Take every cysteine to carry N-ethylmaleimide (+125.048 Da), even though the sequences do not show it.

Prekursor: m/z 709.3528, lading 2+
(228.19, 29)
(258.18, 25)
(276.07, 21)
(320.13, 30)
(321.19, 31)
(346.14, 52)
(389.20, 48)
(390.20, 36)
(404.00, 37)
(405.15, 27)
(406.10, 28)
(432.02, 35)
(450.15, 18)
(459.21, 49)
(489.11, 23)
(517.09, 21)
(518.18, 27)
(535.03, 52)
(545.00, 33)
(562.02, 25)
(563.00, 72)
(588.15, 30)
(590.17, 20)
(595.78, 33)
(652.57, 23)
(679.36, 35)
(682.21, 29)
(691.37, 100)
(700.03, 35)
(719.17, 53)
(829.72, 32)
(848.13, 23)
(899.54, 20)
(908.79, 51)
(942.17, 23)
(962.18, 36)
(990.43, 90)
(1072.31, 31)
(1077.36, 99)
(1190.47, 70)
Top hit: LNIDNEMEIAQK
Est. probability: 99%
Monoisotopic mass: 1416.6919 Da | Bond coverage: 9 of 11 | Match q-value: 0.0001
Interpreted peaks:
346.14	y3
459.21	y4
588.15	y5
719.17	y6
848.13	y7
962.18	y8
1077.36	y9
1190.47	y10
595.78	y10²⁺
652.57	y11²⁺
228.19	b2
1072.31	b9
682.21	b6-NH3
942.17	b8-NH3
700.03	precursor-H2O²⁺

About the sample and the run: Cleaved with trypsin. Data were collected with CID fragmentation on Orbitrap Fusion Lumos. Low-resolution MS/MS; allow 0.5 m/z on fragment masses.